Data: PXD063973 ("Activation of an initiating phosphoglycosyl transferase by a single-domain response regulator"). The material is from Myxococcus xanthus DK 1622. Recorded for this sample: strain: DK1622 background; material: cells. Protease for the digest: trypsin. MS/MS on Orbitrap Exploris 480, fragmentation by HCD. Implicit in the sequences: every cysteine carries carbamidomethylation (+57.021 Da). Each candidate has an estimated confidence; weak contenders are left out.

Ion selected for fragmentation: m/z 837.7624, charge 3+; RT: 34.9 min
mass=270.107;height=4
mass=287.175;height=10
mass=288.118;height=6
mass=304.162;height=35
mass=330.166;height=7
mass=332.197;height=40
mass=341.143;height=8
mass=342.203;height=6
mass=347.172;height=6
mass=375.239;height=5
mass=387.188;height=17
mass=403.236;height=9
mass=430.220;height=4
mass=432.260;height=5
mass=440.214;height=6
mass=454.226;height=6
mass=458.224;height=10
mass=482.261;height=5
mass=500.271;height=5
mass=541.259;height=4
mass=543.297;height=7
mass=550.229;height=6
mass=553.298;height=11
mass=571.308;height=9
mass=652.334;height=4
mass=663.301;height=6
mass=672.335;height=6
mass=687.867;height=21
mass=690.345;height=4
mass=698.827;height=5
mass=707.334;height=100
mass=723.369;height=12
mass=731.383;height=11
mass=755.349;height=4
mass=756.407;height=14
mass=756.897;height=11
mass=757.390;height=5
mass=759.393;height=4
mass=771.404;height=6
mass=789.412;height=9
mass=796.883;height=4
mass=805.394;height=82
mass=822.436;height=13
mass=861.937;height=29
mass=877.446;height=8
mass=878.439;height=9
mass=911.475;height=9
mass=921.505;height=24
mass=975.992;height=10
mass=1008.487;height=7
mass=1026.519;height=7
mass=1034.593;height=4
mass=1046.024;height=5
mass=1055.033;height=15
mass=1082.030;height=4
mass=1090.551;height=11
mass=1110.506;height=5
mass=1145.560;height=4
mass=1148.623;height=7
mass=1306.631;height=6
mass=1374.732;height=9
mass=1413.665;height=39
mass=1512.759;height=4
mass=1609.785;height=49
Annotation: 270.107 int. GTE-H2O, 288.118 int. GTE, 304.162 y2, 330.166 int. TEV, 332.197 b3, 342.203 int. EVI, 375.239 a4, 387.188 int. GTEV, 403.236 b4, 430.220 y7-H2O²⁺, 543.297 b6-H2O, 550.229 y4, 672.335 b7-H2O, 690.345 b7, 698.827 y12-NH3²⁺, 707.334 y12²⁺, 771.404 b8-H2O, 789.412 b8, 796.883 y14-NH3²⁺, 805.394 y14²⁺, 861.937 y15²⁺, 877.446 y7, 911.475 y16²⁺, 975.992 y17²⁺, 1008.487 y8, 1026.519 y18²⁺, 1046.024 y19-H2O²⁺, 1055.033 y19²⁺, 1082.030 y20-NH3²⁺, 1090.551 y20²⁺, 1413.665 y12, 1609.785 y14
Best candidate: FALAGTEVIPVPGNHMTLIMDER [99%]
Mods: none
Molecular formula: C111H179N29O33S2
Intensity explained: 68%
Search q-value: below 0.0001
Observed mass: 2510.265 Da
Stretches of unproven order: F1-L3, P10-V11, P12-H15, T17-I19, M20-D21, E22-R23